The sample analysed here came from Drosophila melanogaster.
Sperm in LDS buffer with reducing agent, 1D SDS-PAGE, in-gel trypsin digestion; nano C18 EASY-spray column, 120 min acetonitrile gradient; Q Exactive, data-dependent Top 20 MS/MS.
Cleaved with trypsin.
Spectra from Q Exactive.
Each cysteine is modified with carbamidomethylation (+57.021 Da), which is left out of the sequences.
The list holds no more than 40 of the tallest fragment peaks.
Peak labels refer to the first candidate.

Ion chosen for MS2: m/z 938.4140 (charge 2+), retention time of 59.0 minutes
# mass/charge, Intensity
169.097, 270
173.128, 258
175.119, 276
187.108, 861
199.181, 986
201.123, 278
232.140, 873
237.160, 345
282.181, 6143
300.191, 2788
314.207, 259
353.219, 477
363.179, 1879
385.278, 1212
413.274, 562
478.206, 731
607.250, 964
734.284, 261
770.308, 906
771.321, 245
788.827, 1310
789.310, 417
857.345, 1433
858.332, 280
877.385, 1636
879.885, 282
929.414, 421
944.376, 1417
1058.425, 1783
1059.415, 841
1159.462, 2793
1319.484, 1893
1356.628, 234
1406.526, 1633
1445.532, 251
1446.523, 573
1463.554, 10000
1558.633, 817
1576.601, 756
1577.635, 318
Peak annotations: 175.119 [y1] | 232.140 [y2] | 363.179 [y3] | 478.206 [y4] | 607.250 [y5] | 770.308 [y6] | 857.345 [y7] | 944.376 [y8] | 1058.425 [y9] | 1159.462 [y10] | 1319.484 [y11] | 1406.526 [y12] | 1463.554 [y13] | 788.827 [y14++] | 187.108 [b2] | 300.191 [b3] | 413.274 [b4] | 1445.532 [y13-H2O] | 1446.523 [y13-NH3] | 1558.633 [y14-H2O] | 879.885 [y16-H2O++] | 169.097 [b2-H2O] | 282.181 [b3-H2O] | 385.278 [a4] | 929.414 [p-H2O++] | 173.128 [int(SL-CO)] | 201.123 [int(SL)] | 314.207 [int(SLI)]
Ranked matches:
  VSLIGSCTNSSYEDMGR - 0.99
Mods: only the fixed ones; Formula: C75H122N22O30S2; Monoisotopic mass: 1874.8139 Da; Precursor mass error: -0.2 ppm; Cleavages seen: 15 of 16; Organism: Drosophila melanogaster; Order taken from the database: V1-S2